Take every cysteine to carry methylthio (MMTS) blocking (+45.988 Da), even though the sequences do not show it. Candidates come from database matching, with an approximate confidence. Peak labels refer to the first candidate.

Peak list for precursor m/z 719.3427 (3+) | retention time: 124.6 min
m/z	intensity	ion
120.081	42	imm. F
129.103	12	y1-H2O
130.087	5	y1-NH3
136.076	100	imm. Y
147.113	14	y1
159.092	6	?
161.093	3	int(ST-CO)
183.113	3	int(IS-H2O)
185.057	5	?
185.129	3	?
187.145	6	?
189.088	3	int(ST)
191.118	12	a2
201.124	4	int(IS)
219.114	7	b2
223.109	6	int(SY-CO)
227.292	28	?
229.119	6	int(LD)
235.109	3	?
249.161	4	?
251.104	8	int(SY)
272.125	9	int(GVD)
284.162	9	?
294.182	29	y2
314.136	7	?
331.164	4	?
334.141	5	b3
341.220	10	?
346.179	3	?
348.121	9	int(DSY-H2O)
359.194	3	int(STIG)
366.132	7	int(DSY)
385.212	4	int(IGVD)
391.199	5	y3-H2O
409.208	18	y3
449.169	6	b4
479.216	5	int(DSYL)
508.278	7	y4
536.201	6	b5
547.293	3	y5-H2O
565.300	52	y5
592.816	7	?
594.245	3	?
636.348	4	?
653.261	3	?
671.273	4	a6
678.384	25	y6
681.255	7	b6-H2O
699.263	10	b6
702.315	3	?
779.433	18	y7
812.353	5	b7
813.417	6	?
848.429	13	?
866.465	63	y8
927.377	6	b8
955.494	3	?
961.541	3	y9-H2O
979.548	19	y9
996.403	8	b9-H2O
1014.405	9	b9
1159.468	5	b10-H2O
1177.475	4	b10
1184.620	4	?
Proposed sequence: FADDSYLDSYISTIGVDFK, 99%
Elemental formula: C99H142N20O34
Cleavages seen: 17 of 18
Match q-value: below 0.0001
Order not shown by the fragments: F1-A2

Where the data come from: Taxon: Arabidopsis thaliana. Proteins were digested with trypsin. These are HCD spectra acquired on Orbitrap Exploris 480.